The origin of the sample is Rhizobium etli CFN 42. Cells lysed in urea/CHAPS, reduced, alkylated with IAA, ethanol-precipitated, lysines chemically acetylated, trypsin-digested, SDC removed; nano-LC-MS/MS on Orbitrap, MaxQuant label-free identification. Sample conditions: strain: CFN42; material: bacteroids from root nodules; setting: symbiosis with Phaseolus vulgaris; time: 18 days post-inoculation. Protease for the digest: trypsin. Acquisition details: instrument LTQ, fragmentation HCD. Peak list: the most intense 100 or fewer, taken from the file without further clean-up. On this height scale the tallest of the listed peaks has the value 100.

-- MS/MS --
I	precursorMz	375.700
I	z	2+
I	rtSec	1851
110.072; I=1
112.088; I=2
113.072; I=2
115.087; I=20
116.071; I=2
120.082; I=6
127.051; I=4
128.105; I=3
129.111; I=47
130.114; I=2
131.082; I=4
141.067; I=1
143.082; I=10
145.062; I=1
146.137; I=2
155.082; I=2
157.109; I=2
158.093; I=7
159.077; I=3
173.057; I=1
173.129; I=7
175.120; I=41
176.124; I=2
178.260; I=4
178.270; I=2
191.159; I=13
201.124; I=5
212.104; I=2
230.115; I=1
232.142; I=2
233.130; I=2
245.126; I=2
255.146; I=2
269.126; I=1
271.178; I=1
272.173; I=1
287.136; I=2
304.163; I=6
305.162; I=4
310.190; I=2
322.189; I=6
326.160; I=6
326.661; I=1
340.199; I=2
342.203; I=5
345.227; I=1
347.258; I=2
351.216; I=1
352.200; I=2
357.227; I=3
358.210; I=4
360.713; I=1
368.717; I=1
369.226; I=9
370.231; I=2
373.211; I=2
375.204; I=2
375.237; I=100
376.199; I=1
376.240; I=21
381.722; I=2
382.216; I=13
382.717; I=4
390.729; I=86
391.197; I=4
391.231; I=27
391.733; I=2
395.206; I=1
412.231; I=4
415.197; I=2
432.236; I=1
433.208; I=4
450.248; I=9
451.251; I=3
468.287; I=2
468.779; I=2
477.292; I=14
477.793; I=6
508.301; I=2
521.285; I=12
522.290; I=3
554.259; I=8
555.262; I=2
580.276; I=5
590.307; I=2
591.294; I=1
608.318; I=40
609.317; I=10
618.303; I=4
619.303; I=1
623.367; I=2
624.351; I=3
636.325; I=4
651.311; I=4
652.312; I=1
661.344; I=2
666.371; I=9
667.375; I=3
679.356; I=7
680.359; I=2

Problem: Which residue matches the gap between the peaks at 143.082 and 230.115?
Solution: The difference is 87.033, which corresponds to serine (S), residue mass 87.032.

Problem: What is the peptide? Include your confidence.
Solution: AASAQFR
Estimated confidence: 99%
Also possible: none

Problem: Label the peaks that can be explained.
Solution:
175.120 → y1
608.318 → y5
115.087 → a2
521.285 → y4
609.317 → y5 M+1
143.082 → b2
450.248 → y3
158.093 → y1-NH3
679.356 → y6
120.082 → imm(F)
322.189 → y2
305.162 → y2-NH3
451.251 → y3 M+1
522.290 → y4 M+1
680.359 → y6 M+1
212.104 → b3-H2O
287.136 → int(SAQ)
176.124 → y1 M+1
112.088 → imm(R-NH3)
590.307 → y5-H2O
661.344 → y6-H2O
157.109 → y1-H2O
591.294 → y5-NH3
269.126 → int(SAQ-H2O)
230.115 → b3
432.236 → y3-H2O

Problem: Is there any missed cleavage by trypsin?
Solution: No.

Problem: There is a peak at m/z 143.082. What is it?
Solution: That peak, m/z 143.082, is b2: the first 2 residues (AA), charge 1+.